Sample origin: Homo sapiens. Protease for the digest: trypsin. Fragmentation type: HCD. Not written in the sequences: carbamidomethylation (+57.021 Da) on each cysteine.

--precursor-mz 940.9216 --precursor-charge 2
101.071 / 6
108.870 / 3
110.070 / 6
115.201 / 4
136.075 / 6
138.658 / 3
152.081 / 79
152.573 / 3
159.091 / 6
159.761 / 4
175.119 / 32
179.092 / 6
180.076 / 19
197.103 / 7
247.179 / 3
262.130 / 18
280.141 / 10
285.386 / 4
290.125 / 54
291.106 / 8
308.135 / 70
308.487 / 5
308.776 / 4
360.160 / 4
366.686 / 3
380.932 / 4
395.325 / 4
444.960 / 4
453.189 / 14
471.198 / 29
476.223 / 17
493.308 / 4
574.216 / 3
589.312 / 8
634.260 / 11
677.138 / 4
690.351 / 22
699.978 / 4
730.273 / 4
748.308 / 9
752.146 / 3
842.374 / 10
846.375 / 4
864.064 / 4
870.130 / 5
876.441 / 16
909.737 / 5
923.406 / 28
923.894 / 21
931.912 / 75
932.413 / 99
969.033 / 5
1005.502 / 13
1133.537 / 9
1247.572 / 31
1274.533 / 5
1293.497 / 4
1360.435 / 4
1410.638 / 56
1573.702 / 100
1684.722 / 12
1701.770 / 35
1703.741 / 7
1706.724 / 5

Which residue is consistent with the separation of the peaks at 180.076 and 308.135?
That is a gap of 128.059, so it matches glutamine (Q) (residue mass 128.059).

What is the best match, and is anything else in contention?
(ac)-HQYYNQEWTLWDR
Match confidence: secure

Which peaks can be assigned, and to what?
101.071 -> imm. Q | 110.070 -> imm. H | 136.075 -> imm. Y | 152.081 -> a1 | 159.091 -> imm. W | 175.119 -> y1 | 180.076 -> b1 | 280.141 -> a2 | 290.125 -> b2-H2O | 291.106 -> b2-NH3 | 308.135 -> b2 | 453.189 -> b3-H2O | 471.198 -> b3 | 476.223 -> y3 | 589.312 -> y4 | 634.260 -> b4 | 690.351 -> y5 | 748.308 -> b5 | 842.374 -> y12-H2O 2+ | 876.441 -> y6 | 931.912 -> precursor-H2O 2+ | 932.413 -> precursor-NH3 2+ | 1133.537 -> y8 | 1247.572 -> y9 | 1274.533 -> b9-H2O | 1410.638 -> y10 | 1573.702 -> y11 | 1684.722 -> y12-NH3 | 1701.770 -> y12 | 1706.724 -> b12